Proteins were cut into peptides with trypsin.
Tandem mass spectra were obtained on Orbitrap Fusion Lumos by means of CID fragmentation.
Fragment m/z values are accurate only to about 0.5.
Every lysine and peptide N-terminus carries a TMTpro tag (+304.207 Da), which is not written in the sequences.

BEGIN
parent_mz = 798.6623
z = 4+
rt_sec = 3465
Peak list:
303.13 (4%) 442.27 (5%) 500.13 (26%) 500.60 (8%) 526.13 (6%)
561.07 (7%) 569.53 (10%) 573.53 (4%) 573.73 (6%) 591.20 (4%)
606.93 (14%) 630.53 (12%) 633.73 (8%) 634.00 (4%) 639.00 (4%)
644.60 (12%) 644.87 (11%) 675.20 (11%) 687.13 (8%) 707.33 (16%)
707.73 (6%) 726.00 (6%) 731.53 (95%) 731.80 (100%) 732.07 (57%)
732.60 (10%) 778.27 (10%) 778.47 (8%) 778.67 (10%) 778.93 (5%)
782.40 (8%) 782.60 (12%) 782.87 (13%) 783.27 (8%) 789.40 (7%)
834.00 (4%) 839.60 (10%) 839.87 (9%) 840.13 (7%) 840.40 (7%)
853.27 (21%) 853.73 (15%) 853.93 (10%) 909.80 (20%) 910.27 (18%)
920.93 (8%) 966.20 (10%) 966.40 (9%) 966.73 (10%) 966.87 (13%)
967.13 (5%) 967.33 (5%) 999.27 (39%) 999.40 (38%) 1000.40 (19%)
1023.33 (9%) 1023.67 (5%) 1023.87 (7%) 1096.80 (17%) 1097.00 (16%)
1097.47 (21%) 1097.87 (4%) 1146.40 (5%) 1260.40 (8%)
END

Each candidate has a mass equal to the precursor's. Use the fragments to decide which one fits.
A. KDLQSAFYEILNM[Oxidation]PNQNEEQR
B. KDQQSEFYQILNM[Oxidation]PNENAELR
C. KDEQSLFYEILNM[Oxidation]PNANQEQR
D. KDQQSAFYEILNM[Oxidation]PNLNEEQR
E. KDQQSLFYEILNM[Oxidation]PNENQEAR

The peptide is KDQQSAFYEILNM[Oxidation]PNLNEEQR (D).

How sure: very high, 99%
Fragment ions: 303.13 [y2]; 500.13 [y8²⁺]; 561.07 [y4]; 573.73 [y9²⁺]; 630.53 [y10²⁺]; 633.73 [b6²⁺]; 675.20 [y5]; 687.13 [y11²⁺]; 707.33 [b7²⁺]; 853.27 [b9²⁺]; 909.80 [b10²⁺]; 966.87 [b11²⁺]; 999.40 [y8]; 1000.40 [y8 13C]; 1023.33 [b12²⁺]; 1096.80 [b13²⁺]; 1146.40 [y9]; 1260.40 [y10]